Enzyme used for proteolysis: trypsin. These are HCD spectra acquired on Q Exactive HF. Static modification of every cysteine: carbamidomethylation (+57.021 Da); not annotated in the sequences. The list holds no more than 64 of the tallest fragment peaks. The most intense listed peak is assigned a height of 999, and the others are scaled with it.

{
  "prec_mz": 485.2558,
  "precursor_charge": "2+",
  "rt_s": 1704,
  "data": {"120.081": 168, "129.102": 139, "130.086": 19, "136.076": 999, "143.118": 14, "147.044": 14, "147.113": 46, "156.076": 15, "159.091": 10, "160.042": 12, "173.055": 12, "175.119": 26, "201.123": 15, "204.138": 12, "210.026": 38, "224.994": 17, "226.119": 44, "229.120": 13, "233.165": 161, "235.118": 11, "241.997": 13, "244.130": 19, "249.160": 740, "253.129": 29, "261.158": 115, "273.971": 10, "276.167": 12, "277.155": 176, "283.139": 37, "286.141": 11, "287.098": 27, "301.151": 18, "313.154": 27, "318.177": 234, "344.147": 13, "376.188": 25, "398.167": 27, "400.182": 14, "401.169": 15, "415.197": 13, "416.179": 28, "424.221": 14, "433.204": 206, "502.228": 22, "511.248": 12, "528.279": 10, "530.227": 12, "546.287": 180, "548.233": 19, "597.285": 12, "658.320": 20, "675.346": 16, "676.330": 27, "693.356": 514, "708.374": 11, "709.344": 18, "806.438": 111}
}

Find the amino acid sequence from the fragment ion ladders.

The neutral mass calculated from the precursor m/z 485.2558 and charge 2+ is 968.497 Da.

y ladder as read from the C-terminus, with water plus a proton (19.018) as the base:
y1 147.113: +128.095 = K
y2 261.158: +114.045 = N
y3 318.177: +57.019 = G
y4 433.204: +115.027 = perhaps D
y5 546.287: +113.083 = L/I
y6 693.356: +147.069 = F
y7 806.438: +113.082 = L/I
MH+ minus the last y ion: 163.07 = Y

b series | from N-terminus | start H+ (1.007):
b2 277.155: +276.148 = a gap that may be L/I + Y (this step gives no order)
b3 424.221: +147.066 = F

Result: YLFL{115.027}GNK, incomplete where a mass is shown. Read L as L or I.

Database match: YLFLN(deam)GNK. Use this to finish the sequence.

115.027: N(deam), 115.027 by calculation
Peptide mass: 968.497 Da (calculated).

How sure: very strong
Peak annotations:
ion	m/z
y1+	147.113
y2+	261.158
y3+	318.177
y4+	433.204
y5+	546.287
y6+	693.356
y7+	806.438
b2+	277.155
b3+	424.221
y1-H2O+	129.102
y1-NH3+	130.086
y2-NH3+	244.130
y3-NH3+	301.151
y4-NH3+	416.179
y6-NH3+	676.330
a2+	249.160
int(N(deam)G)	173.055
int(LN(deam)-CO)	201.123
int(LN(deam))	229.120
int(LN(deam)G)	286.141
int(N(deam)GN)	287.098
int(FLN(deam))	376.188
int(LN(deam)GN)	400.182
imm F	120.081
imm Y	136.076